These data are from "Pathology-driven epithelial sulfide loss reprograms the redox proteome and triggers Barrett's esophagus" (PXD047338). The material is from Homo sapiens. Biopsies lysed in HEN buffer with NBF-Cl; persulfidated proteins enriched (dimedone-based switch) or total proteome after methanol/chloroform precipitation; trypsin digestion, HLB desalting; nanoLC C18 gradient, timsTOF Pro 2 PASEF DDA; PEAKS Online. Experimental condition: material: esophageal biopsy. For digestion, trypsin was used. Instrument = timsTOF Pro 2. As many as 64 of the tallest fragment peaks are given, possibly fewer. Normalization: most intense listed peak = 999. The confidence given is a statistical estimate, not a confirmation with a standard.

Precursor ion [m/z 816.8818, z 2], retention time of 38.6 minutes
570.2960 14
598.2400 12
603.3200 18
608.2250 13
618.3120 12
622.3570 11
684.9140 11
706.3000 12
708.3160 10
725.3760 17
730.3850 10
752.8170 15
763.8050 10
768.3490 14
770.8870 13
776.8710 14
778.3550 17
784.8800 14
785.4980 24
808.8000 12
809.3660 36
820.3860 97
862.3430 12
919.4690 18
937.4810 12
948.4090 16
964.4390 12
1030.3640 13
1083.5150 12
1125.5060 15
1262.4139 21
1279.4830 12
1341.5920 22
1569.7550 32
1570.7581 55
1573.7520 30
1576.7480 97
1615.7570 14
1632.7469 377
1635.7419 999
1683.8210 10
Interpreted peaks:
  622.3570 y5
  1083.5150 y9
  1341.5920 y11
  919.4690 y8-17
  784.8800 precursor-64^2
  1632.7469 precursor
Interpretation: KYEEM[Oxidation]NAEISQFK (0.90)
Modifications: oxidation on M5
Theoretical neutral mass: 1631.7501 Da
Intensity explained: 21%
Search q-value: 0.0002
Protein match: Guanylate-binding protein 6 (GBP6, Q6ZN66)
Residues whose order the peaks leave open: K1-Y2, M5-E8, I9-K13